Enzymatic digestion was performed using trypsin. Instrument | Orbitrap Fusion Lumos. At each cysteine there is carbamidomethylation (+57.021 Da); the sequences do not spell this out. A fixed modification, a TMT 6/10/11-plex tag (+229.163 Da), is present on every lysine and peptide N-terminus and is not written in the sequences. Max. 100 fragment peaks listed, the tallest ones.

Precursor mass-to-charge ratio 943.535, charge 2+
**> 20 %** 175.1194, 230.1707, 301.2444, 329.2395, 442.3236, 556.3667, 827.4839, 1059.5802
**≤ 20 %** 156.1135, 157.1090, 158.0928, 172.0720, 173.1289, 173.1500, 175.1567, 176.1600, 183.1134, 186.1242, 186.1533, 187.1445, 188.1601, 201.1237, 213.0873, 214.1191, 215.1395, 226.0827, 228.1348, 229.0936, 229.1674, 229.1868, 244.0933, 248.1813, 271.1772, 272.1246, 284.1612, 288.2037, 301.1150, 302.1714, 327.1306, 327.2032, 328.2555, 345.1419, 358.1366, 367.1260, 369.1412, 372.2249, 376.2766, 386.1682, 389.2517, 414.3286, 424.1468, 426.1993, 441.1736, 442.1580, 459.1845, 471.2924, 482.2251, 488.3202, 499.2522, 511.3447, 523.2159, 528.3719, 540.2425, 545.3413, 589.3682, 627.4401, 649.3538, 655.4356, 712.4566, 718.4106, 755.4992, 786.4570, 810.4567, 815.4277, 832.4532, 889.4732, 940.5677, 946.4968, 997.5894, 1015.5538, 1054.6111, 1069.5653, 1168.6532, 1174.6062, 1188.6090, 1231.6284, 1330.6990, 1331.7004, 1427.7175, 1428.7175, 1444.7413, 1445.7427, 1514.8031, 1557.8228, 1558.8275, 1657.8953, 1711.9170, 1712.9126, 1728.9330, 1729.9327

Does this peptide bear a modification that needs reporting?
No, none to report.

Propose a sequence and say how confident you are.
#1 VLNVGDIGGNETVTLR (prob. 0.99)

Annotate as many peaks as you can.
175.1194 = y1, 288.2037 = y2, 389.2517 = y3, 488.3202 = y4, 589.3682 = y5, 718.4106 = y6, 832.4532 = y7, 889.4732 = y8, 946.4968 = y9, 1059.5802 = y10, 1174.6062 = y11, 1231.6284 = y12, 1330.6990 = y13, 1444.7413 = y14, 1557.8228 = y15, 329.2395 = b1, 442.3236 = b2, 556.3667 = b3, 655.4356 = b4, 712.4566 = b5, 827.4839 = b6, 940.5677 = b7, 997.5894 = b8, 1054.6111 = b9, 1168.6532 = b10, 157.1090 = y1-H2O, 158.0928 = y1-NH3, 271.1772 = y2-NH3, 372.2249 = y3-NH3, 471.2924 = y4-NH3, 815.4277 = y7-NH3, 1427.7175 = y14-NH3, 810.4567 = b6-NH3, 301.2444 = a1, 414.3286 = a2, 528.3719 = a3, 627.4401 = a4, 172.0720 = int. GN, 173.1289 = int. TV-CO, 183.1134 = int. TV-H2O, 186.1242 = int. NV-CO, 187.1445 = int. TL-CO, 201.1237 = int. TV, 214.1191 = int. NV, 215.1395 = int. TL, 226.0827 = int. NE-H2O, 228.1348 = int. LN, 229.0936 = int. GGN, 244.0933 = int. NE, 272.1246 = int. VGD, 284.1612 = int. TVT-H2O, 301.1150 = int. GNE, 302.1714 = int. TVT, 327.1306 = int. NET-H2O, 327.2032 = int. LNV, 345.1419 = int. NET, 358.1366 = int. GGNE, 386.1682 = int. NVGD, 230.1707 = intact tag, 1331.7004 = y13 M+1, 1428.7175 = y14-NH3 M+1, 1445.7427 = y14 M+1, 1558.8275 = y15 M+1

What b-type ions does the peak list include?
b1, b2, b3, b4, b5, b6, b7, b8, b9 and b10.

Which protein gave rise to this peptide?
Protein-glutamine gamma-glutamyltransferase K (Tgm1, Q9JLF6), residues 737 to 752.

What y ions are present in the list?
y1, y2, y3, y4, y5, y6, y7, y8, y9, y10, y11, y12, y13, y14 and y15.